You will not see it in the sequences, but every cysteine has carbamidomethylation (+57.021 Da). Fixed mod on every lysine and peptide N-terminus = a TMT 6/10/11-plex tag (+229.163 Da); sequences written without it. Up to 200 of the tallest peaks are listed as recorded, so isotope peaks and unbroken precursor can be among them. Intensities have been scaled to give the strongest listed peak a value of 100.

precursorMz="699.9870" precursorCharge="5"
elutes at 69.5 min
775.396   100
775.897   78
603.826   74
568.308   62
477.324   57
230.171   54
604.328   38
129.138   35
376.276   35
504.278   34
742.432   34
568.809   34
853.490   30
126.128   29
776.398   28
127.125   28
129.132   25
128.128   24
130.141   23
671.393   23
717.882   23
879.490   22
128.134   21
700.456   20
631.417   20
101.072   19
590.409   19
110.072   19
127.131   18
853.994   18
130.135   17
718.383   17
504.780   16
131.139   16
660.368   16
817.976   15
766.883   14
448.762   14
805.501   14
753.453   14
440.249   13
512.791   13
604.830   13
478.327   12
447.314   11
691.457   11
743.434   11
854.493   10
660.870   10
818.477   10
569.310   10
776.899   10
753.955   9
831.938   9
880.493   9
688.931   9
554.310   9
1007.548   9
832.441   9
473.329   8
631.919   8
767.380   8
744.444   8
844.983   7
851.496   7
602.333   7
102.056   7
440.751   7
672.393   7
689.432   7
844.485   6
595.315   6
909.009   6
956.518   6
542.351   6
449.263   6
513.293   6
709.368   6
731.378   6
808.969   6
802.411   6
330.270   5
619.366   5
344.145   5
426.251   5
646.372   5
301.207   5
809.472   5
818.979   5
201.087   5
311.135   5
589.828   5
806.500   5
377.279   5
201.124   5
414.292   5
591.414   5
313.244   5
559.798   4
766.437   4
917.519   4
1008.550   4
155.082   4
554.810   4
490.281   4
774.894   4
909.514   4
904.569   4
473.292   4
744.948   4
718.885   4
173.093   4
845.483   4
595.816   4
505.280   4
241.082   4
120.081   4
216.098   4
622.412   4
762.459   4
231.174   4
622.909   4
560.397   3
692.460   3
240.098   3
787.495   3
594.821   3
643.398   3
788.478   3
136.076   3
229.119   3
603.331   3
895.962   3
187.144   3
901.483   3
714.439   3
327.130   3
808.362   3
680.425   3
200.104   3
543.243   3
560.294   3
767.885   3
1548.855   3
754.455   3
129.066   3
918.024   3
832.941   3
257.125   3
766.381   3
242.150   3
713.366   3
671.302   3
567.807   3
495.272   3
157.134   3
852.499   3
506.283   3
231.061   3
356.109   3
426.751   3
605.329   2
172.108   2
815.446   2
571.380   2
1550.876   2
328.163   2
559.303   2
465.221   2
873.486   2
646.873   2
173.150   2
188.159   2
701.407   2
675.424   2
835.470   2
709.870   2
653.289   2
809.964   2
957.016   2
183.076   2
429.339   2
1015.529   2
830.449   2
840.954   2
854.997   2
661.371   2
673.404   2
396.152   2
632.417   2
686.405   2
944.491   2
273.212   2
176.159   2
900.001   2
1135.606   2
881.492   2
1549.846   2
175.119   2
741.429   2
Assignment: ALQEAHQQALDDLQAEEDKVNTLTK
Est. probability: 99%
Modifications: only the fixed ones
Molecular formula: C142[13C]12H254N37[15N]3O51
Calculated monoisotopic mass: 3494.8825 Da
Share of listed intensity explained: 86%
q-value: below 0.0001
Measured neutral mass: 3494.899 Da
Residues the ladder does not order: none
Assigned peaks:
m/z 775.396: b12^2+
m/z 775.897: b12^2+ isotope
m/z 603.826: b9^2+
m/z 568.308: b8^2+
m/z 477.324: y2
m/z 230.171: whole tag
m/z 604.328: b9^2+ isotope
m/z 129.138: reporter ion
m/z 376.276: y1
m/z 504.278: b7^2+
m/z 742.432: b5
m/z 568.809: b8^2+ isotope
m/z 853.490: y11^2+
m/z 126.128: reporter ion
m/z 776.398: b12^2+ 2nd isotope
m/z 127.125: reporter ion
m/z 129.132: reporter ion
m/z 128.128: reporter ion
m/z 130.141: reporter ion
m/z 671.393: b4
m/z 717.882: b11^2+
m/z 879.490: b6
m/z 128.134: reporter ion
m/z 631.417: y7^2+
m/z 101.072: imm(Q)
m/z 590.409: y3
m/z 110.072: imm(H)
m/z 127.131: reporter ion
m/z 853.994: y11^2+ isotope
m/z 130.135: reporter ion
m/z 718.383: b11^2+ isotope
m/z 504.780: b7^2+ isotope
m/z 131.139: reporter ion
m/z 660.368: b10^2+
m/z 817.976: y10^2+
m/z 766.883: b12-NH3^2+
m/z 805.501: y5
m/z 753.453: y9^2+
m/z 440.249: b6^2+
m/z 604.830: b9^2+ 2nd isotope
m/z 478.327: y2 isotope
m/z 691.457: y4
m/z 743.434: b5 isotope
m/z 854.493: y11^2+ 2nd isotope
m/z 660.870: b10^2+ isotope
m/z 818.477: y10^2+ isotope
m/z 569.310: b8^2+ 2nd isotope
m/z 776.899: b12^2+ 3rd isotope
m/z 753.955: y9^2+ isotope
m/z 831.938: b13^2+
m/z 880.493: b6 isotope
m/z 688.931: y8^2+
m/z 1007.548: b7
m/z 832.441: b13^2+ isotope
m/z 631.919: y7^2+ isotope
m/z 767.380: b12-NH3^2+ isotope
m/z 744.444: b5 2nd isotope
m/z 844.983: y11-NH3^2+
m/z 851.496: a6
m/z 602.333: int. EDK
m/z 102.056: imm(E)
m/z 440.751: b6^2+ isotope
m/z 672.393: b4 isotope
m/z 689.432: y8^2+ isotope
m/z 844.485: y11-H2O^2+
m/z 595.315: b9-NH3^2+
m/z 909.009: y12-NH3^2+
m/z 542.351: b3
m/z 709.368: b11-NH3^2+
m/z 731.378: int. EEDK
m/z 808.969: y10-H2O^2+
m/z 344.145: int. LDD
m/z 301.207: b1
m/z 809.472: y10-H2O^2+ isotope
m/z 818.979: y10^2+ 2nd isotope
m/z 201.087: int. EA
m/z 806.500: y5 isotope
m/z 377.279: y1 isotope
m/z 201.124: int. LD-CO
m/z 414.292: b2
m/z 591.414: y3 isotope
m/z 559.798: b8-NH3^2+
m/z 917.519: y12^2+
m/z 1008.550: b7 isotope
m/z 909.514: y12-NH3^2+ isotope
m/z 904.569: y6
m/z 473.292: int. DK
m/z 718.885: b11^2+ 2nd isotope
m/z 173.093: int. EA-CO
m/z 845.483: y11-NH3^2+ isotope
m/z 595.816: b9-NH3^2+ isotope
m/z 505.280: b7^2+ 2nd isotope
m/z 216.098: int. NT
m/z 622.412: y7-H2O^2+
m/z 231.174: whole tag isotope
m/z 622.909: y7-H2O^2+ isotope
m/z 692.460: y4 isotope
m/z 787.495: y5-H2O
m/z 594.821: b9-H2O^2+
m/z 643.398: a4
m/z 788.478: y5-NH3
m/z 229.119: int. LD
m/z 603.331: int. EDK isotope
m/z 895.962: b14^2+
m/z 714.439: a5
m/z 200.104: int. QA
m/z 767.885: b12-NH3^2+ 2nd isotope
m/z 754.455: y9^2+ 2nd isotope
m/z 918.024: y12^2+ isotope
m/z 832.941: b13^2+ 2nd isotope
m/z 257.125: int. QQ
m/z 242.150: int. LQ
m/z 495.272: b7-H2O^2+
m/z 852.499: a6 isotope
m/z 231.061: int. DD
m/z 605.329: b9^2+ 3rd isotope
m/z 172.108: int. QA-CO
m/z 571.380: int. KVN
m/z 328.163: int. QQA
m/z 559.303: b8-H2O^2+
m/z 465.221: int. AHQQ
m/z 701.407: int. EDKV
m/z 709.870: b11-NH3^2+ isotope
m/z 183.076: int. EA-H2O
m/z 830.449: y18^3+
m/z 854.997: y11^2+ 3rd isotope
m/z 661.371: b10^2+ 2nd isotope
m/z 632.417: y7^2+ 2nd isotope
m/z 686.405: int. DKVN
m/z 273.212: a1
m/z 1135.606: b8
m/z 881.492: b6 2nd isotope

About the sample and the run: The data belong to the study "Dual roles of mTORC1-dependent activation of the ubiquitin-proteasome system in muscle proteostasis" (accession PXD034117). The biological source of the sample is Mus musculus. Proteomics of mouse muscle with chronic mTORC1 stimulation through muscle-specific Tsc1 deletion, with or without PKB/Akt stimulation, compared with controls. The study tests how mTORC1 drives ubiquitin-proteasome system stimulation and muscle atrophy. Sample details: material: skeletal muscle. Proteins were subjected to digestion with trypsin. Spectrometer: Q Exactive HF.